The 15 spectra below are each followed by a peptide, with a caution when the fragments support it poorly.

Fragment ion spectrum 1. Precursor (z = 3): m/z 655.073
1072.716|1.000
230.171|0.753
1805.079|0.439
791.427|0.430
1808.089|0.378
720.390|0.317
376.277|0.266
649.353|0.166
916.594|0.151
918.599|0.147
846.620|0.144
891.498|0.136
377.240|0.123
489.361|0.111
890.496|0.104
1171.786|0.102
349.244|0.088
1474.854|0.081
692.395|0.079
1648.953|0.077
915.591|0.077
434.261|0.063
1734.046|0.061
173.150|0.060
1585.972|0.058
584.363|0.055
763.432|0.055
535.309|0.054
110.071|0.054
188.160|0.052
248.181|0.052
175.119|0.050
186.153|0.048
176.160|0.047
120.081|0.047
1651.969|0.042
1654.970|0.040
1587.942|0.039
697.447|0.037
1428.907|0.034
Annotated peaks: imm(F) at 120.081, whole tag at 230.171, a1 at 349.244, y1 at 376.277, b1 at 377.240, b2 at 434.261, y2 at 489.361, b3 at 535.309, int(PEK[TMT6plex]) at 584.363, b5 at 649.353, a6 at 692.395, int(PEK[TMT6plex]I) at 697.447, b6 at 720.390, a7 at 763.432, b7 at 791.427, y3 at 846.620, b8 at 890.496, b8 iso1 at 891.498, y5 at 1072.716, y6 at 1171.786, y12 at 1585.972
Proposed peptide: [TMT6plex]-FGTGGAAVPEK[TMT6plex]IK[TMT6plex] at M+1
Match probability: 0.99
Mods: a TMT 6/10/11-plex tag on the N-terminus, a TMT 6/10/11-plex tag on K11 and a TMT 6/10/11-plex tag on K13; Protein match: Elongin-A (ELOA, Q14241); Residues: 683-695

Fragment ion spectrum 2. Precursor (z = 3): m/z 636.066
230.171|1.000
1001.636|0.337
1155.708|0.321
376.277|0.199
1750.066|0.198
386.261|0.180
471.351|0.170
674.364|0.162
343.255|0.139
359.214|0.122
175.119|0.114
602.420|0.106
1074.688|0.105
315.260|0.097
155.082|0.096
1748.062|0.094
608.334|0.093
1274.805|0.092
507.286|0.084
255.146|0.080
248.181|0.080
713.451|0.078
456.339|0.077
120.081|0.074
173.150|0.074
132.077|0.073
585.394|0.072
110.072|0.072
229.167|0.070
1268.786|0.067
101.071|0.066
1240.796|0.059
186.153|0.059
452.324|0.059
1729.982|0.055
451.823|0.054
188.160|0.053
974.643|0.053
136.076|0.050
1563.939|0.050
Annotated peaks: whole tag at 230.171, a1 at 315.260, b1 at 343.255, y1 at 376.277, b2 at 456.339
Proposed peptide: [TMT6plex]-LLIEK[TMT6plex]C[Carbamidomethyl]NTVK[TMT6plex] at M+1
Match probability: 0.55

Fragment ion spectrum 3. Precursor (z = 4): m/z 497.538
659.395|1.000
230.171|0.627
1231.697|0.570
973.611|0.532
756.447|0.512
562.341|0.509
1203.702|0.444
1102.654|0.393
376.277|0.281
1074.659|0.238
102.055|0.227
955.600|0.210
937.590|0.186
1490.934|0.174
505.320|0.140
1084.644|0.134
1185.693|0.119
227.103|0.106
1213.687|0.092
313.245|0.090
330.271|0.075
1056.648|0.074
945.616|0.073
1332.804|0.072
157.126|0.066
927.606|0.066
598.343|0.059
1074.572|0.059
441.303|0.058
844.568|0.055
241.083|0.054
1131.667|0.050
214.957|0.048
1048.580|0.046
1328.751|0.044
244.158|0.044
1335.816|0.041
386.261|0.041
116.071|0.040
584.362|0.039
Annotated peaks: a1 at 102.055, int(EP) at 227.103, whole tag at 230.171, b2 2+ at 244.158, y1 at 376.277, y2 at 505.320, y3 at 562.341, b3-H2O at 598.343, y4 at 659.395, y5 at 756.447, int(K[TMT6plex]EK[TMT6plex]) at 844.568, a4 at 945.616, b4-H2O at 955.600, b4 at 973.611, a5 at 1074.659, b5-H2O at 1084.644, b5 at 1102.654, a6 at 1203.702, b6-H2O at 1213.687, b6 at 1231.697, b7 at 1328.751
Proposed peptide: EK[TMT6plex]EK[TMT6plex]EEPPGEK[TMT6plex]
Match probability: 0.99
Mods: a TMT 6/10/11-plex tag on K2, a TMT 6/10/11-plex tag on K4 and a TMT 6/10/11-plex tag on K11; Protein match: Mitochondrial inner membrane m-AAA protease component AFG3L2 (AFG3L2, Q9Y4W6); Residues: 784-794

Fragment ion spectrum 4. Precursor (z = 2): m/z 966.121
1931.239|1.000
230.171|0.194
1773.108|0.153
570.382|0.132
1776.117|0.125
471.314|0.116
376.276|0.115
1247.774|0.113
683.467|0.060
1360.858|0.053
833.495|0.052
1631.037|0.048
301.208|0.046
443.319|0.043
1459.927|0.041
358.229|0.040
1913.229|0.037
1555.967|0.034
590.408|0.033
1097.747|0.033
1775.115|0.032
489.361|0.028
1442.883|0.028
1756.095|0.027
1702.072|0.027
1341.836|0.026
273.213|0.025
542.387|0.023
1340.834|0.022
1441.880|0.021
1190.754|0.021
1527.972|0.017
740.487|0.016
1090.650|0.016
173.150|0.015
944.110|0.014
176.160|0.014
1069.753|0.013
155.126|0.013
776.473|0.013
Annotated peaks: whole tag at 230.171, a1 at 273.213, b1 at 301.208, b2 at 358.229, y1 at 376.276, a3 at 443.319, b3 at 471.314, y2 at 489.361, a4 at 542.387, b4 at 570.382, y3 at 590.408, b5 at 683.467, b6 at 740.487, y5 at 776.473, y6 at 833.495, a7 at 1069.753, b7 at 1097.747, y7 at 1190.754, y8 at 1247.774, b10 at 1340.834, b10 iso1 at 1341.836, y9 at 1360.858, b11 at 1441.880, b11 iso1 at 1442.883, y10 at 1459.927
Proposed peptide: [TMT6plex]-AGLVIGK[TMT6plex]GGETIK[TMT6plex] at M+1
Match probability: 0.99
Mods: a TMT 6/10/11-plex tag on the N-terminus, a TMT 6/10/11-plex tag on K7 and a TMT 6/10/11-plex tag on K13

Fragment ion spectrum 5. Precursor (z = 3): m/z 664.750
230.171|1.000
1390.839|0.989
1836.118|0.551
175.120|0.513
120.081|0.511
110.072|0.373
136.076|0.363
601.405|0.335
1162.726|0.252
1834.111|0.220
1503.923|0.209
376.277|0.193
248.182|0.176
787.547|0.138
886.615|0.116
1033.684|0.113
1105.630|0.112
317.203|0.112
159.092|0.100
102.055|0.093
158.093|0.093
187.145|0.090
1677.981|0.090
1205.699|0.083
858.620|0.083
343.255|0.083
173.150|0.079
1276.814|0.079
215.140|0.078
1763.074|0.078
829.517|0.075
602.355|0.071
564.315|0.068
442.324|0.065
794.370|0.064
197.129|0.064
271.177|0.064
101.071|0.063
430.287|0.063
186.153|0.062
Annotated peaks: imm(E) at 102.055, imm(F) at 120.081, y1-NH3 at 158.093, y1 at 175.120, int(TL-CO) at 187.145, int(TL-H2O) at 197.129, int(TL) at 215.140, whole tag at 230.171, y2-NH3 at 271.177, b1 at 317.203, b2 at 430.287, y5 at 601.405, b3 at 787.547, y7 at 829.517, a4 at 858.620, b4 at 886.615, b5 at 1033.684, y9 at 1105.630, b6 at 1162.726, b8 at 1390.839, b9 at 1503.923
Proposed peptide: [TMT6plex]-SLK[TMT6plex]VFELDLVTLR at M+1
Match probability: 0.99
Mods: a TMT 6/10/11-plex tag on the N-terminus and a TMT 6/10/11-plex tag on K3; Protein match: Centromere protein F (CENPF, P49454); Residues: 2197-2209

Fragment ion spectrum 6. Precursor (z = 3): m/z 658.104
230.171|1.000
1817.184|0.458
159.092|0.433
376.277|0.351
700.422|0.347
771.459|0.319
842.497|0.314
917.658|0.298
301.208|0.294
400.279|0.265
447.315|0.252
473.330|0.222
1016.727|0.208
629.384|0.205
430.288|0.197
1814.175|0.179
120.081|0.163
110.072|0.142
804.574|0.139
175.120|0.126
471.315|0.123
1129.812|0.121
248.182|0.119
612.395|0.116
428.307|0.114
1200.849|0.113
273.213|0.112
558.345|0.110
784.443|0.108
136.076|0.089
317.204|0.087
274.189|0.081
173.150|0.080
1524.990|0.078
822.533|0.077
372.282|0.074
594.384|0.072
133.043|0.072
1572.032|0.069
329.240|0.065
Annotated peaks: whole tag at 230.171, a1 at 273.213, b1 at 301.208, a2 at 372.282, y1 at 376.277, b2 at 400.279, y2-NH3 at 430.288, y2 at 447.315, b3 at 471.315, b4 at 558.345, b5 at 629.384, b6 at 700.422, b7 at 771.459, y3 at 804.574, b8 at 842.497, y4 at 917.658, y5 at 1016.727, y6 at 1129.812, y7 at 1200.849, b12 at 1524.990, y12 at 1572.032
Proposed peptide: [TMT6plex]-AVASAAAALVLK[TMT6plex]AK[TMT6plex] at M+1
Match probability: 0.99
Mods: a TMT 6/10/11-plex tag on the N-terminus, a TMT 6/10/11-plex tag on K12 and a TMT 6/10/11-plex tag on K14; Protein match: Talin-1 (TLN1, Q9Y490); Residues: 674-687

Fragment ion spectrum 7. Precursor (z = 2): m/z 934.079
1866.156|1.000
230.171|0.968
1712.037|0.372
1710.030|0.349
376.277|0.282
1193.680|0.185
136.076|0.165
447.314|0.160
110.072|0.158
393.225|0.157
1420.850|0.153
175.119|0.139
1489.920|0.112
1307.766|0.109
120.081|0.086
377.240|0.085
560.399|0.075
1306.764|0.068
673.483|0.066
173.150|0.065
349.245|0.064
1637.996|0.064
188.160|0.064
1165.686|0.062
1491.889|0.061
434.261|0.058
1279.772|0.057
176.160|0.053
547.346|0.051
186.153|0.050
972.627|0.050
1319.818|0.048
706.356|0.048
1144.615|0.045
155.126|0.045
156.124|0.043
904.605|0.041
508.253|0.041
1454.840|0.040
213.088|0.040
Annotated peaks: imm(F) at 120.081, whole tag at 230.171, a1 at 349.245, y1 at 376.277, b1 at 377.240, b2 at 434.261, y2 at 447.314, b3 at 547.346, y3 at 560.399, y4 at 673.483, b4 at 904.605, a6 at 1165.686, b6 at 1193.680, b7 at 1306.764, b7 iso1 at 1307.766, y7 at 1319.818, y9 at 1489.920, parent at 1866.156
Proposed peptide: [TMT6plex]-FGLK[TMT6plex]C[Carbamidomethyl]ELLAK[TMT6plex] at M+1
Match probability: 0.99
Mods: a TMT 6/10/11-plex tag on the N-terminus, a TMT 6/10/11-plex tag on K4, carbamidomethylation on C5 and a TMT 6/10/11-plex tag on K10; Protein match: Cystathionine beta-synthase (CBS, P35520); Residues: 99-108

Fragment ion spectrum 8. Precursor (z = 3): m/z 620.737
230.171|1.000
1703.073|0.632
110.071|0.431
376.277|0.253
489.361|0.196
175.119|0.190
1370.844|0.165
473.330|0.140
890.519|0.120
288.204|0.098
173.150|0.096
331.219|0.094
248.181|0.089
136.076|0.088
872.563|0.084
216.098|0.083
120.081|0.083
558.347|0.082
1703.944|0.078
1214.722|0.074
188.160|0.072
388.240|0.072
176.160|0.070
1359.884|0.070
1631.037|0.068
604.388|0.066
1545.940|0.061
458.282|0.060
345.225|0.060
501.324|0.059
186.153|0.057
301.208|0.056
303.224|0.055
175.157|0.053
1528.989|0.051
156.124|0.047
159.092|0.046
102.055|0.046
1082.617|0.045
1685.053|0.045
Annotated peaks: whole tag at 230.171, a1 at 303.224, b1 at 331.219, y1 at 376.277, b2 at 388.240, a3 at 473.330, y2 at 489.361, b3 at 501.324, b4 at 558.347, y3 at 604.388, b9 at 1370.844, y10 at 1528.989
Proposed peptide: [TMT6plex]-TGIGVQLK[TMT6plex]DIK[TMT6plex] at M+1
Match probability: 0.99
Mods: a TMT 6/10/11-plex tag on the N-terminus, a TMT 6/10/11-plex tag on K8 and a TMT 6/10/11-plex tag on K11; Protein match: Prolow-density lipoprotein receptor-related protein 1 (LRP1, Q07954); Residues: 2136-2146

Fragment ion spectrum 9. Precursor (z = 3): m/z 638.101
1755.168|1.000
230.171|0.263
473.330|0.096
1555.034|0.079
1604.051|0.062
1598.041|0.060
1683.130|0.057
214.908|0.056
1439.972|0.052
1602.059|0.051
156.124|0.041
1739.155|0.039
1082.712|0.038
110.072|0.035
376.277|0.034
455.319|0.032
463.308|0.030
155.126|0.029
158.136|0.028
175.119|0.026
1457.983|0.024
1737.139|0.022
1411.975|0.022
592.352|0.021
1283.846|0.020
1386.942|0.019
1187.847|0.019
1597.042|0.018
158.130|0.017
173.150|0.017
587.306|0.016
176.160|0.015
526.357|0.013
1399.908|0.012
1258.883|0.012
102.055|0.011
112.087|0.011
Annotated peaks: whole tag at 230.171, y1 at 376.277, b2 at 455.319, y2 at 473.330, b3 at 526.357, b7 at 1082.712, y4 at 1187.847, y5 at 1258.883, y7 at 1386.942, a8 at 1411.975, b8 at 1439.972, y8 at 1457.983, y9 at 1555.034
Proposed peptide: [TMT6plex]-KPAGAAK[TMT6plex]K[TMT6plex]PK[TMT6plex]
Match probability: 0.70
Lower-ranked matches: K[TMT6plex]PAGAAK[TMT6plex]K[TMT6plex]PK[TMT6plex] 0.30
The fragments leave the site open.

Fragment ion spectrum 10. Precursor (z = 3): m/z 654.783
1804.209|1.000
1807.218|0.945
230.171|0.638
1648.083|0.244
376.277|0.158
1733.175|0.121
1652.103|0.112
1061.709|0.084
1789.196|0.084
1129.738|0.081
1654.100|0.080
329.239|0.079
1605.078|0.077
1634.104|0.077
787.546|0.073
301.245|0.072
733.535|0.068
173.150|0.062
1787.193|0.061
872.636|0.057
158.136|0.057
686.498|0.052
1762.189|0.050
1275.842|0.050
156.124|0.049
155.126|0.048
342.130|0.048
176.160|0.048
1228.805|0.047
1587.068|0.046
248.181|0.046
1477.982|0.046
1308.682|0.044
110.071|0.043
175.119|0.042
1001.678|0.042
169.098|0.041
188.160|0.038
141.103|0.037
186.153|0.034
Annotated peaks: whole tag at 230.171, a1 at 301.245, b1 at 329.239, y1 at 376.277, b2 at 686.498, y2 at 733.535, b3 at 787.546, b5 at 1001.678, y5 at 1061.709, b6 at 1129.738, b7 at 1228.805, y7 at 1275.842
Proposed peptide: [TMT6plex]-VK[TMT6plex]TITQVK[TMT6plex]K[TMT6plex] at M+1
Match probability: 0.99
Mods: a TMT 6/10/11-plex tag on the N-terminus, a TMT 6/10/11-plex tag on K2, a TMT 6/10/11-plex tag on K8 and a TMT 6/10/11-plex tag on K9; Protein match: Nucleoprotein TPR (TPR, P12270); Residues: 1428-1436

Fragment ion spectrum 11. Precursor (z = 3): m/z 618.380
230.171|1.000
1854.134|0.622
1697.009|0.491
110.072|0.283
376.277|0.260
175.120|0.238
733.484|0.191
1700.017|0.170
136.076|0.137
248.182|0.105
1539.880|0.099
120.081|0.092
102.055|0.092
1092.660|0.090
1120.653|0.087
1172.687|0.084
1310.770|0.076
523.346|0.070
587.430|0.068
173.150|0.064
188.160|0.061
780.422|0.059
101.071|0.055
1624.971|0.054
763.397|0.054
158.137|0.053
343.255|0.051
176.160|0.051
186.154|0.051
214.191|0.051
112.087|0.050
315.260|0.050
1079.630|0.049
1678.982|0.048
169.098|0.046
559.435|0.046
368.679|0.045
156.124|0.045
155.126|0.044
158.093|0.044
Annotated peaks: imm(Q) at 101.071, imm(F) at 120.081, imm(Y) at 136.076, whole tag at 230.171, y1 at 376.277, y2 at 523.346, y4 at 733.484, b5 at 763.397, a6 at 1092.660, b6 at 1120.653
Proposed peptide: [TMT6plex]-GYQGQK[TMT6plex]PLFK[TMT6plex]
Match probability: 0.80

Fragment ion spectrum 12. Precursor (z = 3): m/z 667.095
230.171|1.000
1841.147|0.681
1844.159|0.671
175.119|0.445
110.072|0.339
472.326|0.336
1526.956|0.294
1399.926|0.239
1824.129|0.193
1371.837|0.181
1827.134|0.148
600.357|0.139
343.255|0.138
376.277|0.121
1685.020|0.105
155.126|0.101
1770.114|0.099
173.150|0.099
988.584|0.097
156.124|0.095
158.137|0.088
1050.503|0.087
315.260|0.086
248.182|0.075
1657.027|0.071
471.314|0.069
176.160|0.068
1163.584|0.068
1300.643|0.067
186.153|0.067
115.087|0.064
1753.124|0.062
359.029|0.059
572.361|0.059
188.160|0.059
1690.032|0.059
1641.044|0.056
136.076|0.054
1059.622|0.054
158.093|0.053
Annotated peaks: y1-NH3 at 158.093, y1 at 175.119, whole tag at 230.171, a1 at 315.260, b1 at 343.255, b2 at 471.314, y4 at 472.326, a3 at 572.361, b3 at 600.357, b7 at 1526.956, b9 at 1753.124
Proposed peptide: [TMT6plex]-LQEPK[TMT6plex]K[TMT6plex]DLIAR at M+1
Match probability: 0.99
Mods: a TMT 6/10/11-plex tag on the N-terminus, a TMT 6/10/11-plex tag on K5 and a TMT 6/10/11-plex tag on K6; Protein match: Phosphorylated adapter RNA export protein (PHAX, Q9H814); Residues: 238-248

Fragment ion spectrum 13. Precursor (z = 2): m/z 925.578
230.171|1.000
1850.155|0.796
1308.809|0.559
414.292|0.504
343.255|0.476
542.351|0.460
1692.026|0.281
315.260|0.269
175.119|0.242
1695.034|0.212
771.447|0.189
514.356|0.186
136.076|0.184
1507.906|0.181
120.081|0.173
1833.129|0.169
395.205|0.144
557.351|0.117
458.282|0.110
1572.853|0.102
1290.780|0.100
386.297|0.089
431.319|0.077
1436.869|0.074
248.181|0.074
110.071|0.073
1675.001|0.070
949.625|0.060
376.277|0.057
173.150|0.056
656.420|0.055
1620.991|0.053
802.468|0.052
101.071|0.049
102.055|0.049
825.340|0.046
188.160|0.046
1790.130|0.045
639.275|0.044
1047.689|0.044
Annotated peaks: imm(Q) at 101.071, imm(F) at 120.081, imm(Y) at 136.076, y1 at 175.119, whole tag at 230.171, a1 at 315.260, b1 at 343.255, a2 at 386.297, b2 at 414.292, a3 at 514.356, b3 at 542.351, b5 at 802.468, y7 at 1047.689, y9-NH3 at 1290.780
Proposed peptide: [TMT6plex]-LAQPYVGVFLK[TMT6plex]R at M+1
Match probability: 0.75

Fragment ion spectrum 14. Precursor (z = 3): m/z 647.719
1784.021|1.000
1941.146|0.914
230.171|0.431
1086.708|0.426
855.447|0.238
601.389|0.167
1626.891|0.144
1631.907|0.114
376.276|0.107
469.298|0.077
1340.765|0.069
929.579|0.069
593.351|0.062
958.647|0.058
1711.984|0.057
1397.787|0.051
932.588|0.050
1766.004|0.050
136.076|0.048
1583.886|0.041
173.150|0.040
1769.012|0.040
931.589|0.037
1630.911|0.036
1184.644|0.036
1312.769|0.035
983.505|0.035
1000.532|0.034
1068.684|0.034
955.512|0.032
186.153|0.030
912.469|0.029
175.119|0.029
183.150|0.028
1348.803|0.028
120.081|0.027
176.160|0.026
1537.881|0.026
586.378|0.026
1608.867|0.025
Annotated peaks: -
Proposed peptide: unidentified

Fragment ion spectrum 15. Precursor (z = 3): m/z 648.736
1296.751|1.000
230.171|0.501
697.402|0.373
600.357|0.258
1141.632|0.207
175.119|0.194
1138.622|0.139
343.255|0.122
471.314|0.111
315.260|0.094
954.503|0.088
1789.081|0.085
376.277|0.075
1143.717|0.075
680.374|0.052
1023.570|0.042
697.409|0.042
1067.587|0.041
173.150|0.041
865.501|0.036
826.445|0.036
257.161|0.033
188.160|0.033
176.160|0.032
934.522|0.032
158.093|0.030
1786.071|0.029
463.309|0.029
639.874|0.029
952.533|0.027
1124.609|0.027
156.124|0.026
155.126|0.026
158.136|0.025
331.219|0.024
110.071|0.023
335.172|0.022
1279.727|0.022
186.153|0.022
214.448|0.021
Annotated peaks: imm(H) at 110.071, whole tag at 230.171, b1 at 331.219, y1 at 376.277, y2 at 463.309, y6 at 1143.717
Proposed peptide: [TMT6plex]-TILENSVK[TMT6plex]HSK[TMT6plex] at M+1
Match probability: 0.85
Mods: a TMT 6/10/11-plex tag on the N-terminus, a TMT 6/10/11-plex tag on K8 and a TMT 6/10/11-plex tag on K11; Protein match: PH-interacting protein (PHIP, Q8WWQ0); Residues: 1543-1553

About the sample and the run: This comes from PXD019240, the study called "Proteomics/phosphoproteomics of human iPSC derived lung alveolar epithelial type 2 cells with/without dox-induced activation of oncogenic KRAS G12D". The sample material stems from Homo sapiens. The digesting enzyme was trypsin. MS used: Q Exactive HF-X. Note that fragments of known charge are reported as if singly charged.